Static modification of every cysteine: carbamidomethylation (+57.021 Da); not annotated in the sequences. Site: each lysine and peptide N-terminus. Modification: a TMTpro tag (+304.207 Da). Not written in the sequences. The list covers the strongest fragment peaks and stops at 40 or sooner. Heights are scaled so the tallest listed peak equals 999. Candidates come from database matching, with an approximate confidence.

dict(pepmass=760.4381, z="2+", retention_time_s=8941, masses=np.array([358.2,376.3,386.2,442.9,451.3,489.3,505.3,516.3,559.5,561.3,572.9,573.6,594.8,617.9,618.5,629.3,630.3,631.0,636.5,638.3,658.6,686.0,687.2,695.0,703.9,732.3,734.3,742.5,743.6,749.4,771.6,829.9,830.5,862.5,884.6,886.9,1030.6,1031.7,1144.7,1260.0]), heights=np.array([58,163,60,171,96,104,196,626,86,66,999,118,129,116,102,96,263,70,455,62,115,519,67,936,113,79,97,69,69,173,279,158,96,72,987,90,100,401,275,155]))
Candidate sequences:
1) NAPAIIFIDEL, 99%
Chemical formula: C65[13C]7H115N13[15N]2O20 | Cleavages seen: 7 of 10 | Observed mass: 1518.862 Da | Order not fixed by the main ion series: N1-A2, P3-A4, E10-L11
Peak annotations:
| m/z | ion |
|---|---|
| 376.3 | y3 |
| 489.3 | y4 |
| 636.5 | y5 |
| 749.4 | y6 |
| 862.5 | y7 |
| 1030.6 | y9 |
| 658.6 | b4 |
| 771.6 | b5 |
| 884.6 | b6 |
| 1031.7 | b7 |
| 1144.7 | b8 |
| 1260.0 | b9 |
| 358.2 | y3-H2O |
| 618.5 | y5-H2O |
| 559.5 | a3 |

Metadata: Derived from Mus musculus. Experimental condition: material: retina; mixed conditions: nine mouse strains at 4, 12 and 18 months, both sexes, plus pooled carrier channel. Digestion of the proteins employed trypsin. How were the spectra acquired? On Orbitrap Eclipse, using CID. Fragment tolerance: 0.5 m/z.